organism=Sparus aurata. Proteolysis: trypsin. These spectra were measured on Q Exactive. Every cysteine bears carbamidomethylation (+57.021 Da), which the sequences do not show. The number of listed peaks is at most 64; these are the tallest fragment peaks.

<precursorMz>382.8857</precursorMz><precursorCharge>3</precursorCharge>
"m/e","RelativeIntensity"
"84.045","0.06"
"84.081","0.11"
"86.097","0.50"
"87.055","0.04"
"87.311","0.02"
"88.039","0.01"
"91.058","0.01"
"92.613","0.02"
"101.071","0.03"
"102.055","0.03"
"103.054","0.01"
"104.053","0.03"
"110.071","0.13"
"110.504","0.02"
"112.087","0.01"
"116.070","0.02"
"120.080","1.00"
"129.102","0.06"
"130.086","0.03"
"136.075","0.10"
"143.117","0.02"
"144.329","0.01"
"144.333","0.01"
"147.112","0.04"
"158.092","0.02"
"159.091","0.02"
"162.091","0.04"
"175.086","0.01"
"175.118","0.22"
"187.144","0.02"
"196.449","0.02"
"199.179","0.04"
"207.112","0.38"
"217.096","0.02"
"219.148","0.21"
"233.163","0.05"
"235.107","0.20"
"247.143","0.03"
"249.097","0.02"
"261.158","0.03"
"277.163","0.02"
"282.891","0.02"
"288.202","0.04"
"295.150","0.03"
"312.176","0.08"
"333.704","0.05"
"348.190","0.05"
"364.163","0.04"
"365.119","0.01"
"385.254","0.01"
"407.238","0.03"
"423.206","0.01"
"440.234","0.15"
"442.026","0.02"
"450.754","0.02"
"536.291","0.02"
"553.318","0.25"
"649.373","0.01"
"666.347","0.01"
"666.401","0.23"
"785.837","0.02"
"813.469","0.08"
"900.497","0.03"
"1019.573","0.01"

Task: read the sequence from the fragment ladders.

Neutral precursor mass: 1145.635 Da, from m/z 382.8857 at charge 3+.

In the y series, reading runs from the C-terminus and begins at water plus a proton (19.018):
y1 175.118: +156.100 = R
y2 312.176: +137.058 = H
y3 440.234: +128.058 = Q
y4 553.318: +113.084 = L/I
y5 666.401: +113.083 = L/I
y6 813.469: +147.068 = F
y7 900.497: +87.028 = S
From the end of the y ladder to the whole peptide (MH+): 246.15 = tentatively F + V, order unknown

Putting the steps together: [246.15]SFLLQHR. This is not a full sequence. L stands for leucine or isoleucine, which have the same mass.

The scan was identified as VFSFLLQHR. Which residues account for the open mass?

The gap of 246.15 is VF, calculated 246.137.
Whole peptide: calculated 1145.635 Da, measured 1145.635.

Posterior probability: 0.99
Fragment annotation:
y1 +R	175.118
y2 +H	312.176
y3 +Q	440.234
y4 +L	553.318
y4++	277.163
y5 +L	666.401
y5++	333.704
y6 +F	813.469
y6++	407.238
y7 +S	900.497
y7++	450.754
b2 +VF	247.143
y1-NH3	158.092
y2-NH3	295.150
y3-NH3	423.206
y4-NH3	536.291
y5-NH3	649.373
a2	219.148
int FS-CO	207.112
int FS-H2O	217.096
int FL-CO	233.163
int FS	235.107
int FL	261.158
int SFL	348.190
imm. Q-NH3	84.045
imm. L/I	86.097
imm. Q	101.071
imm. H	110.071
imm. R-NH3	112.087
imm. F	120.080